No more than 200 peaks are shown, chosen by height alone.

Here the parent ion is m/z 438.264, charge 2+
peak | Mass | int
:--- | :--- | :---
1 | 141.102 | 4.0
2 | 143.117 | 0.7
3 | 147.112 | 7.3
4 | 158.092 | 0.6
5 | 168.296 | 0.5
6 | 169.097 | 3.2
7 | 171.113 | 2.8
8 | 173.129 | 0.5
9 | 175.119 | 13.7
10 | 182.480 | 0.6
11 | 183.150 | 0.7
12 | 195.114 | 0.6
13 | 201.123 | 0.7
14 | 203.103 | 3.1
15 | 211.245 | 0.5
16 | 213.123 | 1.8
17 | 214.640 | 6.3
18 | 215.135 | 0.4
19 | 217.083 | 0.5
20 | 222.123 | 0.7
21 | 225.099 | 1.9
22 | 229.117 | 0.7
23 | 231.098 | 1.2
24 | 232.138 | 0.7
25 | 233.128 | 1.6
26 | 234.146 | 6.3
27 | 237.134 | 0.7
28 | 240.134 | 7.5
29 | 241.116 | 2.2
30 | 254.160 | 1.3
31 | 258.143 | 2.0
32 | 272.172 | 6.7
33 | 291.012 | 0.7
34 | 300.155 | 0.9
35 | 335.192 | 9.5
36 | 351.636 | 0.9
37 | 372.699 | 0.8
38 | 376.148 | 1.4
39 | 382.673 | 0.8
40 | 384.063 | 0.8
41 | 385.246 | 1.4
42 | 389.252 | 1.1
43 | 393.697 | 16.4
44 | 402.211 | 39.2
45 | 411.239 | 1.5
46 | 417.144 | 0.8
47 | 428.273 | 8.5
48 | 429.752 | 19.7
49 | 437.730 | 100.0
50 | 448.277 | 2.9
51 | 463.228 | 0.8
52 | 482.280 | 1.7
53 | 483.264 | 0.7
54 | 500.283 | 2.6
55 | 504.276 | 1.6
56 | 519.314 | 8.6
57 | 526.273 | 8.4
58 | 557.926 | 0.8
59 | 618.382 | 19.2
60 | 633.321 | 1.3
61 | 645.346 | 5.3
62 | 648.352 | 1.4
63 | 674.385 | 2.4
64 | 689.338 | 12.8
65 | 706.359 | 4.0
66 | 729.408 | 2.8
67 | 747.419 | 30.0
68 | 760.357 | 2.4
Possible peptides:
* KEVALTSK [confident, 99%]
Modified residues: none
Formula: C38H70N10O13
Bonds covered: 7 of 7
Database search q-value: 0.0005
Precursor neutral mass: 874.513 Da
Peak labels: y1 = 147.112, y2 = 234.146, y3 = 335.192, y4 = 448.277, y5 = 519.314, y6 = 618.382, y7 = 747.419, b2 = 258.143, b7 = 729.408, b2-H2O = 240.134, b2-NH3 = 241.116, precursor-NH3++ = 429.752, int(EVA) = 300.155, int(VALT) = 385.246

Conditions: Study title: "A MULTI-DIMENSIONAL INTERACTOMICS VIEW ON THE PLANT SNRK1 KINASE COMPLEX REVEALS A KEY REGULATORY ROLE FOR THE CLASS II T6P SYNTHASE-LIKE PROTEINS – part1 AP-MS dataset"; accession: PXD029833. Biological source: Arabidopsis thaliana. The protease used was trypsin.